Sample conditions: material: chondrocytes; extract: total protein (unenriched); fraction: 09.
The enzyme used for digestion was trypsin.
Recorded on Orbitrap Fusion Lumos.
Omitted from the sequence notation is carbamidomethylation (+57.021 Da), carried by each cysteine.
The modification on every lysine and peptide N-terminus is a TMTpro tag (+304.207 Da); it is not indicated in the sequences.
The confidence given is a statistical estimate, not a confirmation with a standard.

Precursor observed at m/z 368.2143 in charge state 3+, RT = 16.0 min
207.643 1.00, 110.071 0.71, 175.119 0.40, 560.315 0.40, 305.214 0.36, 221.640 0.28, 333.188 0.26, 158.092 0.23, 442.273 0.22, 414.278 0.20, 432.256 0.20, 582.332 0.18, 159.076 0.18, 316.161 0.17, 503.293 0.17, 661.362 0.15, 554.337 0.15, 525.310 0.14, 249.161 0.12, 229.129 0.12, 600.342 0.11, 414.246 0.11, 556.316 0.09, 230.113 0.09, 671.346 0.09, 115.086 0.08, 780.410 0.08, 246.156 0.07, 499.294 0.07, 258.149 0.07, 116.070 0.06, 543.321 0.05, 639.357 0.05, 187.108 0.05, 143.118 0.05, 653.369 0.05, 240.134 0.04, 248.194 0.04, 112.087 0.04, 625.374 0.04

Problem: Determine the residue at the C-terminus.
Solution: R, arginine.

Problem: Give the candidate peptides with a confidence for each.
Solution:
1) HTGAVSAR	0.99

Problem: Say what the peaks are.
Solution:
110.071: imm(H)
112.087: imm(R-NH3)
158.092: y1-NH3
159.076: int TG
175.119: y1
187.108: int VS
221.640: b1²⁺
229.129: y2-NH3
230.113: int TGA
246.156: y2
305.214: tag ion
316.161: y3-NH3
333.188: y3
414.246: y4-H2O
414.278: a1
432.256: y4
442.273: b1
503.293: y5
525.310: b2-H2O
543.321: b2
560.315: y6
582.332: b3-H2O
600.342: b3
653.369: b4-H2O
661.362: y7

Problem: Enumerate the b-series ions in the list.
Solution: b1, b2 and b3.

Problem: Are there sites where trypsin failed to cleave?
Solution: No missed cleavages.

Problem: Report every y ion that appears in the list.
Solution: y1, y2, y3, y4, y5, y6 and y7.